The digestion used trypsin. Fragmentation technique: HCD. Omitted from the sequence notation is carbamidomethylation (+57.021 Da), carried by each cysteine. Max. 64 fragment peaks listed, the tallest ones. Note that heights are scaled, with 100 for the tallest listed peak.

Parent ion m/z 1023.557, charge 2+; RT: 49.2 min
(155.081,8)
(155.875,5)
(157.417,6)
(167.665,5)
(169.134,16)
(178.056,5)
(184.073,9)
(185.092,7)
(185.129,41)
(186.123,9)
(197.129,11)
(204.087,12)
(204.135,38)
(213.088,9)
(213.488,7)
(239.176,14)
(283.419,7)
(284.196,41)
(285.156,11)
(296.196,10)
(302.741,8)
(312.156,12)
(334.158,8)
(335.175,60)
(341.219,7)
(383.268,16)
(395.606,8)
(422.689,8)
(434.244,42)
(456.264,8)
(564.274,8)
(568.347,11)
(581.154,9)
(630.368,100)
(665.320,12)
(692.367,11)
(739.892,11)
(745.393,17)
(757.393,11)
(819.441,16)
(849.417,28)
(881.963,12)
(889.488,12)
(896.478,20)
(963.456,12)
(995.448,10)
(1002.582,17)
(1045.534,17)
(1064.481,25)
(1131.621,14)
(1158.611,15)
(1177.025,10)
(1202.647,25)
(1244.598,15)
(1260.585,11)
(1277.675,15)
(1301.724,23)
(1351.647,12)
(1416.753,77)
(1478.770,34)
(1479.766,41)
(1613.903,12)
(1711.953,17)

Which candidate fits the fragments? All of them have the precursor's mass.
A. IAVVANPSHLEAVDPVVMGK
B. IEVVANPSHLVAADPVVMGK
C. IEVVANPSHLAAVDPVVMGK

A fits best.

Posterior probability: 0.99
Fragment assignments:
ion	m/z
y2	204.135
y3	335.175
y4	434.244
y6	630.368
y7	745.393
y14	1478.770
y14^2	739.892
y17^2	881.963
b2	185.129
b3	284.196
b4	383.268
b6	568.347
b9	889.488
b10	1002.582
b11	1131.621
b12	1202.647
b13	1301.724
b14	1416.753
b15^2	757.393
b17	1711.953
y2-18	186.123
y12-17	1277.675
internal PV-28	169.134
internal PS	185.092
internal PV	197.129
internal DP	213.088
internal VAN	285.156
internal PVV	296.196
internal VDP	312.156
internal AVVA	341.219
y14+i	1479.766